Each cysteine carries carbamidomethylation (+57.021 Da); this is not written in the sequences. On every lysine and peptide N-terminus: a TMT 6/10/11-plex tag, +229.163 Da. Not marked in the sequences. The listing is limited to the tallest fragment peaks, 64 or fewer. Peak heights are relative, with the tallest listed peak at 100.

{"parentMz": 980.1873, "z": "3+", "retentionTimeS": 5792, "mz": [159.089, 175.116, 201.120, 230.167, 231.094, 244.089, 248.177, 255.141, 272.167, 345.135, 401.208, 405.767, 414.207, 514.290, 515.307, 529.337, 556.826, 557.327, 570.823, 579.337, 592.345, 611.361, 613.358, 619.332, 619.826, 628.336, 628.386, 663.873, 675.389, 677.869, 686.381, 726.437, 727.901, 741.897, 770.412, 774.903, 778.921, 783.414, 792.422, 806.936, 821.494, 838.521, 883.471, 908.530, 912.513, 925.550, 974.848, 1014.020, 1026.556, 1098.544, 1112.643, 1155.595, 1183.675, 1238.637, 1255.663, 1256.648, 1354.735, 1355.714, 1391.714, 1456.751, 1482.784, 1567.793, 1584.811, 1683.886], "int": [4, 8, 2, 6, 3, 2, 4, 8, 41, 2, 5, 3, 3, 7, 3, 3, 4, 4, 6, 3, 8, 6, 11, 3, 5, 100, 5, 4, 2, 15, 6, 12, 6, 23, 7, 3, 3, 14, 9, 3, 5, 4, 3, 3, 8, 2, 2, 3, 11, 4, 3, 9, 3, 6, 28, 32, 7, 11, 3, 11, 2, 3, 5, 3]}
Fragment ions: y1 175.116; y2 272.167; y3 401.208; y4 514.290; y5 613.358; y6 726.437; y7 912.513; y8 1026.556; y9 1155.595; y10 1256.648; y11 1355.714; y12 1456.751; y13 1584.811; y14 1683.886; b3 628.386; b5 838.521; b6 925.550; b8^2+ 570.823; b9 1255.663; b9^2+ 628.336; b10 1354.735; b10^2+ 677.869; b11 1482.784; b11^2+ 741.897; b12^2+ 792.422; b16^2+ 1014.020; y2-NH3 255.141; y13-NH3 1567.793; b3-NH3 611.361; b5-NH3 821.494; b6-NH3 908.530; b9-NH3 1238.637; b9-H2O^2+ 619.332; b9-NH3^2+ 619.826; b12-H2O^2+ 783.414; b14-H2O^2+ 883.471; b17-NH3^2+ 1098.544; int(LS) 201.120; int(TE) 231.094; int(QD) 244.089; int(TEN) 345.135; int(NWL) 414.207; imm. W 159.089; whole tag 230.167
Hits:
  LREPLSSQDVQTVTENWLVLEPR: 0.99
Formula: C127[13C]4H213N34[15N]O41
Share of listed intensity explained: 86%
Cleavages seen: 18 of 22
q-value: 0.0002
Protein match: Coiled-coil and C2 domain-containing protein 1B (Cc2d1b, Q8BRN9)
Location: 824-846
Taxon: Mus musculus
Neutral mass: 2937.540 Da

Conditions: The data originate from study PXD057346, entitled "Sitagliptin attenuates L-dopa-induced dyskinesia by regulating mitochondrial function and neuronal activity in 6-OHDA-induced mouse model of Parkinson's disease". Source species: Mus musculus. Enzyme: trypsin. Instrument used: Orbitrap Exploris 240. Fragmentation used: HCD.